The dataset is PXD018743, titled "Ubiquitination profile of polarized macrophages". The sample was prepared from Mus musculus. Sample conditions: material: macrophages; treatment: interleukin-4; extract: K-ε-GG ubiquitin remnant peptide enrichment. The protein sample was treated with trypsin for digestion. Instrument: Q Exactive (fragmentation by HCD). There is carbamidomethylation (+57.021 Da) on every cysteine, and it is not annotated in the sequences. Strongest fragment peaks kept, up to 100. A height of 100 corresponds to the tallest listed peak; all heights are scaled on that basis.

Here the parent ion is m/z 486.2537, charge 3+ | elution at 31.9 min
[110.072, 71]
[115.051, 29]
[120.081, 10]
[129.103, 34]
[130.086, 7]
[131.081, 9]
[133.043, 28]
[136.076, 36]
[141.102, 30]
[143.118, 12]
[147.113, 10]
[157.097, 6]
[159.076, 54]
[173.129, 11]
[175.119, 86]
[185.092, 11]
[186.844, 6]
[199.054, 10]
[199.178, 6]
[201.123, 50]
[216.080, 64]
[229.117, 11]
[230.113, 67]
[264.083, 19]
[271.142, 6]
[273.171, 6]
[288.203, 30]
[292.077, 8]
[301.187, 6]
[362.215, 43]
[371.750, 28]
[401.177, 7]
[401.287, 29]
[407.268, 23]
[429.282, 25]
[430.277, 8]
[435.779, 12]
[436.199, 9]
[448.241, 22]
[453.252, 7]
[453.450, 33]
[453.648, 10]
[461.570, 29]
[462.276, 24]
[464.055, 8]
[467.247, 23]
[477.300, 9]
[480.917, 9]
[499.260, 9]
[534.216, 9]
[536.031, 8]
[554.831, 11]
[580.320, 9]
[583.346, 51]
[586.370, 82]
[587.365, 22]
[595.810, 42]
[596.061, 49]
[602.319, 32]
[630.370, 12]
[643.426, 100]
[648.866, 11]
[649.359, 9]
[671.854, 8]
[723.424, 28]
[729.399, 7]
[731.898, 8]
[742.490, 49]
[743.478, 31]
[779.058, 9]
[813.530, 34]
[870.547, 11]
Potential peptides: {"CMK[+114.0429]TVHVGGVVR": "99%"}
Molecular formula: C60H105N21O17S2
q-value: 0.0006
Species: Mus musculus
Measured neutral mass: 1455.739 Da
Annotated peaks:
175.119 y1
430.277 y4
586.370 y6
723.424 y7
362.215 y7^2
462.276 y9^2
583.346 y10^2
648.866 y11^2
292.077 b2
534.216 b3
436.199 b6^2
133.043 a1
264.083 a2
580.320 int(K[+114.0429]TVH)
110.072 imm. H